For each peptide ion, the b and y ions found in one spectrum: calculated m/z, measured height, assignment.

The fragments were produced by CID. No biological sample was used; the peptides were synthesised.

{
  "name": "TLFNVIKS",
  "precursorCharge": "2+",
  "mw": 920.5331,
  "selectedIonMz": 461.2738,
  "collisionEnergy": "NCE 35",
  "Mz": [215.139,234.145,347.229,354.208,362.207,408.753,410.750,446.297,476.250,560.340,575.319,688.403,707.409,816.498],
  "abundance": [32,16,7,3,5,17,2,5,1,10,10,41,100,8],
  "label": ["b2","y2","y3","y6++","b3","b7++","y7++","y4","b4","y5","b5","b6","y6","b7"]
}

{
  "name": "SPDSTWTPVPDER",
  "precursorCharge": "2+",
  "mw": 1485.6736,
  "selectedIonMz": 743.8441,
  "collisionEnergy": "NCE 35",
  "Mz": [300.119,304.162,387.151,488.199,516.241,615.310,674.278,700.328,712.362,775.326,813.410,971.447,999.489,1100.537,1183.527,1187.569,1302.596,1312.569],
  "abundance": [5,24,3,6,54,2,15,2,100,17,59,27,32,8,15,4,2,2],
  "label": ["b3","y2","b4","b5","y4","y5","b6","y12++","y6","b7","y7","b9","y8","y9","b11","y10","y11","b12"]
}

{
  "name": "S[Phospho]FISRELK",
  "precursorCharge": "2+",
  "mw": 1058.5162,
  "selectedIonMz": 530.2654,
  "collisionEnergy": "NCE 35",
  "Mz": [260.197,273.174,315.074,373.232,389.239,400.671,428.158,446.766,515.190,545.341,632.373,671.291,745.457,800.334,913.418],
  "abundance": [100,1,3,21,7,2,12,96,4,4,34,5,12,73,18],
  "label": ["y2","y4++","b2","y6++","y3","b6++","b3","y7++","b4","y4","y5","b5","y6","b6","b7"]
}

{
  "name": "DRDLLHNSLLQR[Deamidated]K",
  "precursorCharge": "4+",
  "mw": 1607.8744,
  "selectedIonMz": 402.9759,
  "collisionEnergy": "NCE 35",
  "Mz": [147.113,152.603,272.135,273.174,304.198,307.169,317.826,329.716,332.858,370.552,373.232,375.698,387.162,408.247,430.253,432.257,435.902,446.589,476.236,488.264,498.783,500.246,532.778,545.341,555.325,589.320,613.330,653.349,658.425,745.457,750.389,859.500],
  "abundance": [2,14,2,13,9,5,15,1,43,7,6,18,29,4,32,66,3,2,100,25,85,37,38,40,9,8,24,12,2,3,2,2],
  "label": ["y1","y2++","b2","y4++","y2","b5++","b8+++","y5++","y8+++","y9+++","y6++","b6++","b3","y10+++","y7++","y3","b11+++","y11+++","b8++","b12+++","y8++","b4","b9++","y4","y9++","b10++","b5","b11++","y5","y6","b6","y7"]
}

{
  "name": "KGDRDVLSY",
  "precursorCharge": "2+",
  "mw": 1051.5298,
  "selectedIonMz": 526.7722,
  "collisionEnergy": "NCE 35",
  "Mz": [182.081,186.124,269.113,286.643,301.151,336.177,382.197,392.719,436.235,457.252,481.266,572.279,671.347,752.394,784.431,867.421,871.463,924.442],
  "abundance": [49,2,55,3,10,6,5,69,100,4,5,24,21,16,64,5,44,45],
  "label": ["y1","b2","y2","b5++","b3","b6++","y3","b7++","b8++","b4","y4","b5","b6","y6","b7","y7","b8","y8"]
}

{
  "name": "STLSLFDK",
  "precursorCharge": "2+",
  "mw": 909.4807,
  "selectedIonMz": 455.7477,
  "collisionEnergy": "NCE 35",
  "Mz": [147.113,189.087,262.140,302.171,361.708,389.203,409.208,412.232,502.287,522.292,609.324,649.356,722.408,764.383,823.456],
  "abundance": [2,31,5,5,10,5,13,5,3,9,50,3,100,4,1],
  "label": ["y1","b2","y2","b3","y6++","b4","y3","y7++","b5","y4","y5","b6","y6","b7","y7"]
}